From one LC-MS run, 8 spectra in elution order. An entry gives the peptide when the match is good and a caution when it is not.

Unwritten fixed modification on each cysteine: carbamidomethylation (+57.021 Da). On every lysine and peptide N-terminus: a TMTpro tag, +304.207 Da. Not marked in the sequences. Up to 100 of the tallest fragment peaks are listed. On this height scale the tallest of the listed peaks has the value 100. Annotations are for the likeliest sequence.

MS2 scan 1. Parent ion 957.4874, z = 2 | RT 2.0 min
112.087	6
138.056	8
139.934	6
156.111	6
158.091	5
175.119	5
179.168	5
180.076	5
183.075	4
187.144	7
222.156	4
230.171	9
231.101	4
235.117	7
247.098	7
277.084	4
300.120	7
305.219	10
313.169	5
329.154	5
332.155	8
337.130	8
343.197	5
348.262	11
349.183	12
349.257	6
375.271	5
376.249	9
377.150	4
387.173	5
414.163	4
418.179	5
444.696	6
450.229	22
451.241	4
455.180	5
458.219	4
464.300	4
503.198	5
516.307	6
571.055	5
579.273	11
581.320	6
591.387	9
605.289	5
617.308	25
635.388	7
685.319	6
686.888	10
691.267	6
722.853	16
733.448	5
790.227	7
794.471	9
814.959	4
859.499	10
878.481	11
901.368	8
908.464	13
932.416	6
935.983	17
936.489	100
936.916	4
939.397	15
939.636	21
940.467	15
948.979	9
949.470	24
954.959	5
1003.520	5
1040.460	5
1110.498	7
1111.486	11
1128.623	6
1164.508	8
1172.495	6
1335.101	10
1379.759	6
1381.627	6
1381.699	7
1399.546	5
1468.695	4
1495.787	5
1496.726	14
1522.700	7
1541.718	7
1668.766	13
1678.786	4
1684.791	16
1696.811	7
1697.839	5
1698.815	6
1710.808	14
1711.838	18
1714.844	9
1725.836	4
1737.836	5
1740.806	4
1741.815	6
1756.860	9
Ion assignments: y1 = 175.119, y3 = 349.183, y4 = 450.229, y5 = 579.273, y10 = 1110.498, y13 = 1381.627, b1 = 376.249, b4 = 733.448, y1-NH3 = 158.091, y3-NH3 = 332.155, y11-NH3 = 1164.508, b2-NH3 = 516.307, a1 = 348.262, prec-NH3 2+ = 948.979, R-NH3 immonium = 112.087
Best candidate: AR(+0.98)TVAATNMNETSSR
ID confidence: 40%
Not ruled out: none close

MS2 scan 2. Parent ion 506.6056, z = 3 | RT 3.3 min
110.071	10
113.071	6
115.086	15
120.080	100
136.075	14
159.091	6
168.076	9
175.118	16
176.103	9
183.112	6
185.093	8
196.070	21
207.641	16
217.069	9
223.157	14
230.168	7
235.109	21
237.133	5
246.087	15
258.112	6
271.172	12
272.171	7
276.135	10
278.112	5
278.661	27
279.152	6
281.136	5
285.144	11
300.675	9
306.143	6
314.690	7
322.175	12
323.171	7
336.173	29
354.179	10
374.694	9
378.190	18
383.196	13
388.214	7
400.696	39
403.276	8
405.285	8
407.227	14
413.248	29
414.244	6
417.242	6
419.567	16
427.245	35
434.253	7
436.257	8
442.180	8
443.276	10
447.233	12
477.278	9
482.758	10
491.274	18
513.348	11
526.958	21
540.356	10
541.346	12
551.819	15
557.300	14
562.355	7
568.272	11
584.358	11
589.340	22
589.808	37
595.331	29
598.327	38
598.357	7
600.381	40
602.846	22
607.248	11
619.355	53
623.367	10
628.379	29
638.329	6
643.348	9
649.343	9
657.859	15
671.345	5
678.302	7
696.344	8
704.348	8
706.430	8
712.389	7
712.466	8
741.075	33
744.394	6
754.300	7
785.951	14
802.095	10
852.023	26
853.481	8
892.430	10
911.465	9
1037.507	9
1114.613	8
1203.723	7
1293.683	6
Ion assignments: y1 = 176.103, y2 = 323.171, b2 = 541.346, b2 2+ = 271.172, b3 = 628.379, b3 2+ = 314.690, b5 = 853.481, b5 2+ = 427.245, b6 2+ = 491.274, b8 2+ = 598.327, y2-NH3 = 306.143, b6-NH3 2+ = 482.758, b8-NH3 2+ = 589.808, a2 = 513.348, a3 = 600.381, PQQ internal = 354.179, PQQVD internal = 568.272, H immonium = 110.071, F immonium = 120.080
Best candidate: VHSPQQVDFR(+0.98)
ID confidence: 90%
Not ruled out: none close
Elemental formula: C61[13C]7H105N17[15N]2O20
Error: -0.6 ppm
Share of listed intensity explained: 29%
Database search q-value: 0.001
From protein: Myosin light chain kinase, smooth muscle (MYLK, Q15746)
Protein positions: 945-954

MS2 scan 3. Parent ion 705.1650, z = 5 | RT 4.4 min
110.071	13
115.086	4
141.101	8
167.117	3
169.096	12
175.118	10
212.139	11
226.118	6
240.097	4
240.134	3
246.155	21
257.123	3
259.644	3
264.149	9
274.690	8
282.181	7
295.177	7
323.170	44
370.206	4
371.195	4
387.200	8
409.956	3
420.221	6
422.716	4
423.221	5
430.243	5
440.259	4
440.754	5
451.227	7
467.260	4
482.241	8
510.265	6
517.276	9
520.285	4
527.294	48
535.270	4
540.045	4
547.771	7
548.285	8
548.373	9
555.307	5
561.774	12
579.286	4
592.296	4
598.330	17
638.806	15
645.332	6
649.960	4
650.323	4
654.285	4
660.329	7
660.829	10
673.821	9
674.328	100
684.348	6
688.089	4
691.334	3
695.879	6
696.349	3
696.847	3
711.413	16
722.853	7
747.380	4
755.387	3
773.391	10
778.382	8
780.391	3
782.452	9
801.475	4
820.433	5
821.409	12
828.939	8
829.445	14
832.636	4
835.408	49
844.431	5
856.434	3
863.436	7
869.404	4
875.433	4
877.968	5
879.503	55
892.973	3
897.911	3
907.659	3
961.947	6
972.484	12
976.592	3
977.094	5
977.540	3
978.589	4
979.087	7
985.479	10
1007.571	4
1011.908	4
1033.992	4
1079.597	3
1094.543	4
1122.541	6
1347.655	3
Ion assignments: y1 = 175.118, y2 = 246.155, y4 = 430.243, y5 = 527.294, y5 2+ = 264.149, y6 = 598.330, y7 = 711.413, y8 = 782.452, y9 = 879.503, y9 2+ = 440.259, y10 = 1007.571, y16 2+ = 828.939, b2 = 555.307, b3 = 684.348, b4 = 755.387, b5 = 856.434, b6 = 985.479, b7 = 1122.541, b7 2+ = 561.774, b9 2+ = 638.806, b10 = 1347.655, b10 2+ = 674.328, b11 2+ = 722.853, b13 2+ = 835.408, y5-NH3 = 510.265, y16-NH3 2+ = 820.433, b14-NH3 2+ = 875.433, b16-NH3 2+ = 972.484, a7 = 1094.543, AP-CO internal = 141.101, AP internal = 169.096, PQ internal = 226.118, QQ internal = 257.123, PAL internal = 282.181, PPQ internal = 323.170, PPQP internal = 420.221, PPQQ internal = 451.227, PPQPP internal = 517.276, PPPQQ internal = 548.285, PPQQQ internal = 579.286, PPPPQQ internal = 645.332, PPQQQA internal = 650.323, H immonium = 110.071, y16 2+ isotope = 829.445
Best candidate: YSEATEHPGAPPQPPPPQQQAQPALAPPSAR as its M+2 isotope
ID confidence: 95%
Not ruled out: none close
Elemental formula: C150[13C]7H240N42[15N]2O48
Share of listed intensity explained: 68%
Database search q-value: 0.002
From protein: Microtubule-associated protein 6 (MAP6, Q96JE9)
Protein positions: 33-63

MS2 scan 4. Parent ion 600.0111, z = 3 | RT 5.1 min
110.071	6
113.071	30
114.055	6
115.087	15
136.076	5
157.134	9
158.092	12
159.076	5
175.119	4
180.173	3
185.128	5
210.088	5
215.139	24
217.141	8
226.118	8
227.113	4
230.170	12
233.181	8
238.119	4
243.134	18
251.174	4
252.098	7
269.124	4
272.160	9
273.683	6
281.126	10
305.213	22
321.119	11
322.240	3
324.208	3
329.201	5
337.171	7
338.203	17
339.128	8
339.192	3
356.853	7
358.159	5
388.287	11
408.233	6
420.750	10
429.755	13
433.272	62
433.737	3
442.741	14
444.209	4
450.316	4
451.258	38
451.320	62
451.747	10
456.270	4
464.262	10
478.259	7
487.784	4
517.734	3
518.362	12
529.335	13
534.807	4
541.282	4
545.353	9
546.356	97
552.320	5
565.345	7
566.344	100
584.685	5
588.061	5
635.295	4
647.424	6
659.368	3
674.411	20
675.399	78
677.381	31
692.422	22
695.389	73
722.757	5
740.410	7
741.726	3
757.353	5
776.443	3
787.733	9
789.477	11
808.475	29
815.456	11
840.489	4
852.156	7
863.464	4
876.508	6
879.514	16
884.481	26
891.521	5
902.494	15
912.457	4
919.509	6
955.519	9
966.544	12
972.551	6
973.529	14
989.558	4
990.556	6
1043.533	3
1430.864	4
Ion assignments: y1 = 451.320, y2 = 566.344, y3 = 695.389, y4 = 808.475, y5 = 879.514, y6 = 966.544, b1 = 433.272, b2 = 546.356, b3 = 675.399, b5 = 919.509, b6 = 990.556, b7 2+ = 552.320, y3-H2O = 677.381, y3-H2O 2+ = 339.192, b2-NH3 = 529.335, b4-NH3 = 815.456, b4-NH3 2+ = 408.233, b5-NH3 = 902.494, b5-H2O 2+ = 451.258, b5-NH3 2+ = 451.747, b6-H2O = 972.551, b6-NH3 = 973.529, a2 = 518.362, a5 = 891.521, AL-CO internal = 157.134, SA internal = 159.076, AL internal = 185.128, LE-CO internal = 215.139, LE internal = 243.134, SAL internal = 272.160, LED internal = 358.159, whole tag = 305.213
Best candidate: QLER(+0.98)SALEDK
ID confidence: 90%
Not ruled out: none close
Elemental formula: C65[13C]14H134N16[15N]4O26
Error: -0.8 ppm
Share of listed intensity explained: 61%
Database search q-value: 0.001
From protein: Methionine aminopeptidase 2 (METAP2, P50579)
Protein positions: 70-79

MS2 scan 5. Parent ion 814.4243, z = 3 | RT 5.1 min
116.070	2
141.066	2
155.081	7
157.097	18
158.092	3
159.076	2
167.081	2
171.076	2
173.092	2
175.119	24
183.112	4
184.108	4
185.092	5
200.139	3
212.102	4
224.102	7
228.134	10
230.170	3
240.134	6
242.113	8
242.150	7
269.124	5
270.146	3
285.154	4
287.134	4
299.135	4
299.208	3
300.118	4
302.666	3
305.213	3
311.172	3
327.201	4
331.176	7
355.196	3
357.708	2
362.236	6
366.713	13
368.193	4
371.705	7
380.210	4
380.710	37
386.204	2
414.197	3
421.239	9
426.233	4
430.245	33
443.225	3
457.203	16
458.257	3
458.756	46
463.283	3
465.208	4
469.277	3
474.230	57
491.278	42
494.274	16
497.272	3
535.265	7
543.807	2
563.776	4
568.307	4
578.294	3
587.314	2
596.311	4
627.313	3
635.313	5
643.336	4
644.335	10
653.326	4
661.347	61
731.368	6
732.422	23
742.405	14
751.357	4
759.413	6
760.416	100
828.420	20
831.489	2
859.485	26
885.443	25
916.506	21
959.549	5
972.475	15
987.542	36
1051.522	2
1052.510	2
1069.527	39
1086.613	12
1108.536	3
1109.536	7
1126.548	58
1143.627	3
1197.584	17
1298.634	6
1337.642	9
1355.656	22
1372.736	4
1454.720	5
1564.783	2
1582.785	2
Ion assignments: y1 = 175.119, y4 = 474.230, y5 = 587.314, y6 = 644.335, y7 = 731.368, y8 = 828.420, y9 = 885.443, y9 2+ = 443.225, y10 = 972.475, y11 = 1069.527, y11 2+ = 535.265, y12 = 1126.548, y12 2+ = 563.776, y13 = 1197.584, y14 = 1298.634, y15 = 1355.656, y16 = 1454.720, y18 = 1582.785, b1 = 362.236, b2 = 491.278, b4 = 661.347, b5 = 760.416, b6 = 859.485, b7 = 916.506, b8 = 987.542, b9 = 1086.613, b10 = 1143.627, b13 = 1372.736, y1-NH3 = 158.092, y2-NH3 = 287.134, y4-NH3 = 457.203, y5-H2O 2+ = 285.154, y6-NH3 = 627.313, y11-H2O = 1051.522, y12-H2O = 1108.536, y15-H2O = 1337.642, y18-H2O = 1564.783, b4-H2O = 643.336, b5-H2O = 742.405, a2 = 463.283, a5 = 732.422, a6 = 831.489, a8 = 959.549, GT-H2O internal = 141.066, GP internal = 155.081, GV internal = 157.097, GT internal = 159.076, PS-H2O internal = 167.081, P(+15.99)G internal = 171.076, TA internal = 173.092, PS internal = 185.092, GPS-H2O internal = 224.102, VGA internal = 228.134, GPS internal = 242.113, P(+15.99)GV internal = 270.146, GPSG internal = 299.135, EP(+15.99)G internal = 300.118, VVGA internal = 327.201, PSGL internal = 355.196, P(+15.99)GVVG internal = 426.233, P(+15.99)GVVGA internal = 497.272, whole tag = 305.213
Best candidate: GEP(+15.99)GVVGAVGTAGPSGPSGLP(+15.99)GER
ID confidence: 75%
Not ruled out: none close

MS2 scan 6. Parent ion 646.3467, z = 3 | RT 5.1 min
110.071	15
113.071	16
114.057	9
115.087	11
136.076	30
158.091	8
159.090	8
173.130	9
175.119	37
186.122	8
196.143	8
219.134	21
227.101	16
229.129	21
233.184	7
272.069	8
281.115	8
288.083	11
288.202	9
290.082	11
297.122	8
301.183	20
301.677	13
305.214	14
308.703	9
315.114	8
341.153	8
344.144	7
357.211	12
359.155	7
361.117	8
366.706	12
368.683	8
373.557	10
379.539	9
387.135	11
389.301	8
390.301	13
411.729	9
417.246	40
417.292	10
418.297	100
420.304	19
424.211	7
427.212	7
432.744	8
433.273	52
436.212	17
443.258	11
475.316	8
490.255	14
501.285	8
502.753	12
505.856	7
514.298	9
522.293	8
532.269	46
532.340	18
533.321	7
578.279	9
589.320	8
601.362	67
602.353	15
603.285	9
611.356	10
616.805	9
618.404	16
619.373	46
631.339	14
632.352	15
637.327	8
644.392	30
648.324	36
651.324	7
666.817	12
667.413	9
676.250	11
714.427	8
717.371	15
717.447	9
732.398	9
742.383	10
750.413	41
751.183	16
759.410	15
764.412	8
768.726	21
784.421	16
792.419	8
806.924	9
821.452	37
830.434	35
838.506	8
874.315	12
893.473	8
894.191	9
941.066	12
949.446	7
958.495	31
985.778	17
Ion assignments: y1 = 175.119, y3 = 417.246, y4 = 532.269, y5 = 631.339, y7 = 830.434, b1 = 433.273, b2 = 532.340, b3 = 619.373, b4 = 750.413, b5 = 821.452, b8 2+ = 589.320, y1-NH3 = 158.091, b3-H2O = 601.362, b3-NH3 = 602.353, b4-H2O = 732.398, whole tag = 305.214
Best candidate: QVSMARQ(+0.98)AQVDLER as its M+1 isotope
ID confidence: 85%
Not ruled out: none close
Elemental formula: C74[13C]7H139N23[15N]2O27S
Share of listed intensity explained: 31%
From protein: Huntingtin-interacting protein 1 (HIP1, O00291)
Protein positions: 495-508

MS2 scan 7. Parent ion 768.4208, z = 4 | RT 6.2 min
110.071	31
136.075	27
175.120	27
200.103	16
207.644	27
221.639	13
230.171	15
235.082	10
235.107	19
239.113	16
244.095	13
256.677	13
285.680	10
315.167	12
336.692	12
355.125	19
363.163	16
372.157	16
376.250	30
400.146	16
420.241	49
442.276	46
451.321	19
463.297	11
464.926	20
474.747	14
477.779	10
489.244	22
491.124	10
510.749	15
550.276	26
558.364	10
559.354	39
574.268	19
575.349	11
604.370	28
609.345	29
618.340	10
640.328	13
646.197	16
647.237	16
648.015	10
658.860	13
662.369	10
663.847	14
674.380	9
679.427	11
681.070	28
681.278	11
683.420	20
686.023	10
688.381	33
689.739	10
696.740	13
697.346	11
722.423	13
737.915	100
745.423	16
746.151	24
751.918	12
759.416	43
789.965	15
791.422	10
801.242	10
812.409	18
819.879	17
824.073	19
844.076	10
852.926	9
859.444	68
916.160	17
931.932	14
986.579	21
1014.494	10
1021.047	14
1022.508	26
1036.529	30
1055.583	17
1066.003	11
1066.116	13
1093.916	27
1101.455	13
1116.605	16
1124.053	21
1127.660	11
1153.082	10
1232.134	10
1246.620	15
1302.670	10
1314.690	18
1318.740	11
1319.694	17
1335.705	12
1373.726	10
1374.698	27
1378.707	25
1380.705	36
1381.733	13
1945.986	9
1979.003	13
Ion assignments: no ion series assigned
Best candidate: unidentified

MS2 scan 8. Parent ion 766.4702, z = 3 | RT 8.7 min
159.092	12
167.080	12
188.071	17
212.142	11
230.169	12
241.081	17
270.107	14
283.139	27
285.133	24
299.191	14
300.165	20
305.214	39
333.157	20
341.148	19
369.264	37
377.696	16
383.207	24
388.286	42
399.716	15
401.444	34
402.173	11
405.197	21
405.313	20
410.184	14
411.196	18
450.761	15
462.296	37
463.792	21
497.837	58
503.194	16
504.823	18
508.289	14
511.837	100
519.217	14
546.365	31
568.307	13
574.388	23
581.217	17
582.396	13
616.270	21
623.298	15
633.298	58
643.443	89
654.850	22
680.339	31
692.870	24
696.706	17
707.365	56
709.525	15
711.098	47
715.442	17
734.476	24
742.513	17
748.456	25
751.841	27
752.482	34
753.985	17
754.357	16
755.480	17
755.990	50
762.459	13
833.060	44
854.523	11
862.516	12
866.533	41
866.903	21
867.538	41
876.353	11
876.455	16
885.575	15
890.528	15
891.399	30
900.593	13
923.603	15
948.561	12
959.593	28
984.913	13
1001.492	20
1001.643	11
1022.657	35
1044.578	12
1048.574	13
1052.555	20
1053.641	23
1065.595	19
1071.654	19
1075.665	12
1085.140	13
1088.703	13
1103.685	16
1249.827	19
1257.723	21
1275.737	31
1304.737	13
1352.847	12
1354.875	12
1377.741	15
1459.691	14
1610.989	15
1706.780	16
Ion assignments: y6 = 633.298, y7 = 1065.595, y9 = 1275.737, b1 2+ = 369.264, b2 = 923.603, b2 2+ = 462.296, b3 = 1022.657, b3 2+ = 511.837, b6 2+ = 833.060, y3-H2O = 333.157, y5-NH3 = 519.217, y6-NH3 = 616.270, y7-NH3 = 1048.574, a1 = 709.525, W immonium = 159.092, whole tag = 305.214
Best candidate: KWVPIKPGQQGF
ID confidence: 45%
Not ruled out: none close

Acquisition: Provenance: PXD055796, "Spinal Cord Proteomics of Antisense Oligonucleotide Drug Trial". Biological source: Homo sapiens. Recorded for this sample: run type: fraction series; material: spinal cord tissue; extract: high-pH reversed-phase peptide fraction; fraction: 57. The proteins underwent trypsin digestion. Acquired on Orbitrap Astral with HCD.